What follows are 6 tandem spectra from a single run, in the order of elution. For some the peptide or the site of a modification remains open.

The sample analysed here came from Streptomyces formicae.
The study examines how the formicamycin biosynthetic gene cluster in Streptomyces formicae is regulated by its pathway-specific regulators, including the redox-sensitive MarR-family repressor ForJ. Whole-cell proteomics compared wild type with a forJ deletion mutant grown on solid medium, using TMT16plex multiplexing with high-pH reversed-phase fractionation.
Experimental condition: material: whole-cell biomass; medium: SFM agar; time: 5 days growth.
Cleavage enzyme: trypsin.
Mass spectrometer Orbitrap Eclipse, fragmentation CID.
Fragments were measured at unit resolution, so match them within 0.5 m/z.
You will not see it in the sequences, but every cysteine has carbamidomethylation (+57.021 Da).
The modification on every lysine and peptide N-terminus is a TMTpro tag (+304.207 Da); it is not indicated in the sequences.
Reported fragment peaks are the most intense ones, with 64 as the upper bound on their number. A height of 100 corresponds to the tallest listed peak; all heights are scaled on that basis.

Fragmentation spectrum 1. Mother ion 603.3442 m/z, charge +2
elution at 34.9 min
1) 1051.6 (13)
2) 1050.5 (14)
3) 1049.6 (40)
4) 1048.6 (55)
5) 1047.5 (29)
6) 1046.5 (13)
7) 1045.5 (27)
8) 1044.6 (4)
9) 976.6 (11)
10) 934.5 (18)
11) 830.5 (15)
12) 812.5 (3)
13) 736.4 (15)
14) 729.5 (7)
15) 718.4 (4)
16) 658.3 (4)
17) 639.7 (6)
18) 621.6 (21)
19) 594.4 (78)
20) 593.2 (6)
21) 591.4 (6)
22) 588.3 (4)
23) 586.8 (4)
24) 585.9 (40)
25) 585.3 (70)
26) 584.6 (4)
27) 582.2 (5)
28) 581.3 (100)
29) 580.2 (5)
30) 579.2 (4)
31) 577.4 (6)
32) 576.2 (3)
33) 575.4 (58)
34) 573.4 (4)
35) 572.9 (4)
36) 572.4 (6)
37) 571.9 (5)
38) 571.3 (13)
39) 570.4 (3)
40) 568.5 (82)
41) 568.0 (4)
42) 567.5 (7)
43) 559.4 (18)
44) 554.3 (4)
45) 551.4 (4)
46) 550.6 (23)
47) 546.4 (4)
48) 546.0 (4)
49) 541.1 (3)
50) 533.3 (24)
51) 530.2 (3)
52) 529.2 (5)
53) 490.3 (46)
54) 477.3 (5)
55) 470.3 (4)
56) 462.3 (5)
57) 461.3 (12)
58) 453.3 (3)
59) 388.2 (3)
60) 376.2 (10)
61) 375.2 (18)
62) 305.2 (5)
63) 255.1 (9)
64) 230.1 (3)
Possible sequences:
#1 ATASTPTPR | 90%
Mass error: +0.2 ppm
Annotated peaks:
255.1,y2-NH3
453.3,y4-NH3
470.3,y4
477.3,b2
554.3,y5-NH3
571.3,y5
594.4,p-H2O++
658.3,y6
718.4,b5-H2O
729.5,y7
736.4,b5
812.5,y8-H2O
830.5,y8
934.5,b7

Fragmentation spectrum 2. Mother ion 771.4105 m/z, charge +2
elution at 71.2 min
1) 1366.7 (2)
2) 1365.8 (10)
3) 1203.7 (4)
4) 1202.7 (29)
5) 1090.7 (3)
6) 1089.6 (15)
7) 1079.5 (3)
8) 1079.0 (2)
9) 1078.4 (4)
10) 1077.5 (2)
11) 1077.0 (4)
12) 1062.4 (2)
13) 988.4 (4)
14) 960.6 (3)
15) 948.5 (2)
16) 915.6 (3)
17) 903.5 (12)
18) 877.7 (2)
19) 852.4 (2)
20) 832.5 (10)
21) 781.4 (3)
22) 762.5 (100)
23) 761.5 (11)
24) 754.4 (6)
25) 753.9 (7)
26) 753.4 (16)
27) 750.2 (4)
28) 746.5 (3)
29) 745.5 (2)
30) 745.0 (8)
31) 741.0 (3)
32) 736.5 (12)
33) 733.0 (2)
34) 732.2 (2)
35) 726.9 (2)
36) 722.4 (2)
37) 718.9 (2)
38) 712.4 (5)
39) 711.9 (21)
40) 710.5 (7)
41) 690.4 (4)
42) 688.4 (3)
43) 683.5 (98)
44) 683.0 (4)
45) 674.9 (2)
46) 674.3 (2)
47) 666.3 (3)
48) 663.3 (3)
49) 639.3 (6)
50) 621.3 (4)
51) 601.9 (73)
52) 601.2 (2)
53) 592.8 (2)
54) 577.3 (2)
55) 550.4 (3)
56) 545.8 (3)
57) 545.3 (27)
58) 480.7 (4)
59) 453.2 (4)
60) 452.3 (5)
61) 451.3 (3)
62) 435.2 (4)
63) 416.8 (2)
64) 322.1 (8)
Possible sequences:
#1 NGTLAAAGELYGT | 99%
Mass error: +0.4 ppm
Annotated peaks:
322.1,y3-H2O
435.2,y4-H2O
453.2,y4
577.3,b3
621.3,y6-H2O
639.3,y6
690.4,b4
710.5,y7
761.5,b5
762.5,p-H2O++
781.4,y8
832.5,b6
852.4,y9
903.5,b7
960.6,b8
1089.6,b9
1090.7,b9 M+1
1202.7,b10
1203.7,b10 M+1
1365.8,b11
1366.7,b11 M+1

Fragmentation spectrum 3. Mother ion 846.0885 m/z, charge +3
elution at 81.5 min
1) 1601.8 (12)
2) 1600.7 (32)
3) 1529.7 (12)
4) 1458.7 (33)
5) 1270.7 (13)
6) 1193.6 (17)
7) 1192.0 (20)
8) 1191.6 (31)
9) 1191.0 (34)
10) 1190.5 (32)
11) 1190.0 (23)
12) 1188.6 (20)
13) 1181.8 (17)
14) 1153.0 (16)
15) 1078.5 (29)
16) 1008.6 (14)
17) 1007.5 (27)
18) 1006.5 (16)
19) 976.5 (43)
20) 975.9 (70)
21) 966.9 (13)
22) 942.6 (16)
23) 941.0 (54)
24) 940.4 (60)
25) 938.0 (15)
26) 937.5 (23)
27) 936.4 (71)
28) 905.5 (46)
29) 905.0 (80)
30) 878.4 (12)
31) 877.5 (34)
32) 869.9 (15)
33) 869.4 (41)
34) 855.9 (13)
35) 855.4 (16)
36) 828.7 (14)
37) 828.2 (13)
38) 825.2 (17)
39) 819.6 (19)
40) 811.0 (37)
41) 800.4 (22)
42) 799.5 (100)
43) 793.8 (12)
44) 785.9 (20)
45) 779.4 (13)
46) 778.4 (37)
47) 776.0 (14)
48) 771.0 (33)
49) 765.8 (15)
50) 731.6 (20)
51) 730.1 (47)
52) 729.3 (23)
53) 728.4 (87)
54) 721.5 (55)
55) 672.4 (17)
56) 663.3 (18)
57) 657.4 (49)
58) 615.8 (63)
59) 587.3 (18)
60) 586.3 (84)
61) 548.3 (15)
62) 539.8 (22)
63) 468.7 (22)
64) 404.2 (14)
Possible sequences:
#1 GTAEDVEH[+15.9949]ALDAAHAAAPAWGR | 75%
#2 anything else | 25%
Annotated peaks:
468.7,y9++
539.8,y11++
586.3,y5
587.3,y5 M+1
615.8,b9++
657.4,y6
663.3,b4
672.4,b10++
728.4,y7
729.3,y7 M+1
730.1,b11++
765.8,y15++ or b12++
778.4,b5
779.4,b5 M+1
799.5,y8
800.4,y8 M+1
869.4,b14++
877.5,b6
878.4,b6 M+1
905.0,b15++
936.4,y9
940.4,b16++
975.9,b17++
1006.5,b7
1007.5,y10
1008.6,y10 M+1
1078.5,y11
1153.0,b20++
1181.8,b21++
1193.6,y12
1458.7,b11
1529.7,b12
1600.7,b13
1601.8,b13 M+1

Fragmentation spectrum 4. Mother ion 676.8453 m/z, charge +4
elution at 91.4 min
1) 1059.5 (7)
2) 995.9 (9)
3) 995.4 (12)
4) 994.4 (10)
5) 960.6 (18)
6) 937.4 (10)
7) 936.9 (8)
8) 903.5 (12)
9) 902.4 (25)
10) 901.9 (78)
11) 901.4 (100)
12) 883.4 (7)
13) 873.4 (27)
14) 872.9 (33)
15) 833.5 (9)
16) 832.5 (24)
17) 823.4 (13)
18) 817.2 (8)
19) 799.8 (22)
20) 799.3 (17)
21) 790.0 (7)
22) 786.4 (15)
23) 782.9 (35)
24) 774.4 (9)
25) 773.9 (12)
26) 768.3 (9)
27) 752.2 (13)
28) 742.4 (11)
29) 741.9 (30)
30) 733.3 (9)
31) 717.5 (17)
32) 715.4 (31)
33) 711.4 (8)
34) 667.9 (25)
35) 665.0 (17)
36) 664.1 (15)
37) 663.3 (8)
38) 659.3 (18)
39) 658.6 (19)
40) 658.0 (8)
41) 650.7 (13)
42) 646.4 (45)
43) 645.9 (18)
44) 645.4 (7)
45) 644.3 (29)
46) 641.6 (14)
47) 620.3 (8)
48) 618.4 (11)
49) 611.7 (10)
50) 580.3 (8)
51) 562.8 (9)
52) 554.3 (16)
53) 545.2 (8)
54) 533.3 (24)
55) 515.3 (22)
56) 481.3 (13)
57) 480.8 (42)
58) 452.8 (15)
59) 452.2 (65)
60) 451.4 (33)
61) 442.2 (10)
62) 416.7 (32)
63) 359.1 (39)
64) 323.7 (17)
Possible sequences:
#1 EVLADAGFDPNLVCLAAERPGEG | 99%
Mass error: +0.8 ppm
Annotated peaks:
359.1,y4
452.2,b6++
480.8,b7++
515.3,y5
533.3,b2
618.4,a3
644.3,y6
645.4,y6 M+1
646.4,b3
715.4,y7
717.5,b4 or b11++
741.9,y14++
768.3,y8-H2O
773.9,b12++
786.4,y8
799.3,y15++
823.4,b13++
832.5,b5
833.5,b5 M+1
872.9,y16++
901.4,y17++
936.9,y18++
960.6,b7
994.4,y19++
995.4,b16++
1059.5,y10

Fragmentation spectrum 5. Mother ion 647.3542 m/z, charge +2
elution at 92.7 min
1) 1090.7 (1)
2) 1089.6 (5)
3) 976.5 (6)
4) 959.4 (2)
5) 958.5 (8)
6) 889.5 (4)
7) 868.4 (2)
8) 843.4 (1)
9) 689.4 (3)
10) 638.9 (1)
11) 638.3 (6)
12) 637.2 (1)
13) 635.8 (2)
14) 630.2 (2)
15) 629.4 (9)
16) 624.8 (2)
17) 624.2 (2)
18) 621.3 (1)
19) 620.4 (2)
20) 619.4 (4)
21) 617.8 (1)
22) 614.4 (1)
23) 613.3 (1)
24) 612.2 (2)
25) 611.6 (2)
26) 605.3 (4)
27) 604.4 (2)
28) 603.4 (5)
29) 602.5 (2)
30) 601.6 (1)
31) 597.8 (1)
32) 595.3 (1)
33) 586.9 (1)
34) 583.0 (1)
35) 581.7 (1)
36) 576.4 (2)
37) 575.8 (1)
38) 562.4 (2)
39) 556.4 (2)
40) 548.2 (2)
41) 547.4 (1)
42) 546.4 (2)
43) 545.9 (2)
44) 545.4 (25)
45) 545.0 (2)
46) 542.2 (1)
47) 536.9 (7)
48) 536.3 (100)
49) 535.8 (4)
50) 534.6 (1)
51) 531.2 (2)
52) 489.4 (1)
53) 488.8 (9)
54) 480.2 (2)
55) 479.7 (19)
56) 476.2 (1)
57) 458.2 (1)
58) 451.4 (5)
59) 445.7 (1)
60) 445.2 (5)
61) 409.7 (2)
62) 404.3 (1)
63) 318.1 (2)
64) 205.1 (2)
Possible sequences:
#1 DGVIEASLW | 90%
Mass error: +0.1 ppm
Annotated peaks:
576.4,b3
605.3,y5
638.3,p-H2O++
689.4,b4
889.5,b6
958.5,b7-H2O
959.4,b7-H2O M+1
976.5,b7
1089.6,b8
1090.7,b8 M+1

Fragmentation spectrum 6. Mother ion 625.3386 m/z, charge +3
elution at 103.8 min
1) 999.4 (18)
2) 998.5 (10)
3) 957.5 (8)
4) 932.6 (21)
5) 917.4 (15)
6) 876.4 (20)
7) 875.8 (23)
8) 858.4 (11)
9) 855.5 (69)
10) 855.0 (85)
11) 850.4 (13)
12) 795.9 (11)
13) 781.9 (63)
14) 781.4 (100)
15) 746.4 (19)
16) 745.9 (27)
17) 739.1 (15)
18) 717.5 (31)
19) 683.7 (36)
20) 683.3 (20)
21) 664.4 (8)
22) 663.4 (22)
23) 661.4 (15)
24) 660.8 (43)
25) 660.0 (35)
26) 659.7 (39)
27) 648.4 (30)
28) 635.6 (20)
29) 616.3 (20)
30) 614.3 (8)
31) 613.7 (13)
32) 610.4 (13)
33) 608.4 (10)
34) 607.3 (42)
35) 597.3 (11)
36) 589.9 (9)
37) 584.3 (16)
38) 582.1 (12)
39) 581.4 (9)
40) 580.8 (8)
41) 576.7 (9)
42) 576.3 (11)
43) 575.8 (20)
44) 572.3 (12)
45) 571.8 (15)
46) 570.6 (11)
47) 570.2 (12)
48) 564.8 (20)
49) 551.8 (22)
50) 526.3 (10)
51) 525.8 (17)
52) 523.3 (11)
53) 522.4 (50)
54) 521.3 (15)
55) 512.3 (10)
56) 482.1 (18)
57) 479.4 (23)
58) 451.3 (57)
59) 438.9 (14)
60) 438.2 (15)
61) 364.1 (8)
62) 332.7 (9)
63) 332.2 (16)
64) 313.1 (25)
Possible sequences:
#1 ELTPLVNAQYGAFF | 85%
#2 anything else | 15%
Mass error: -0.4 ppm
Annotated peaks:
313.1,y2
571.8,b8++
648.4,b3
717.5,b10++
745.9,b11++
781.4,b12++
855.0,b13++
858.4,b5
917.4,y8
957.5,b6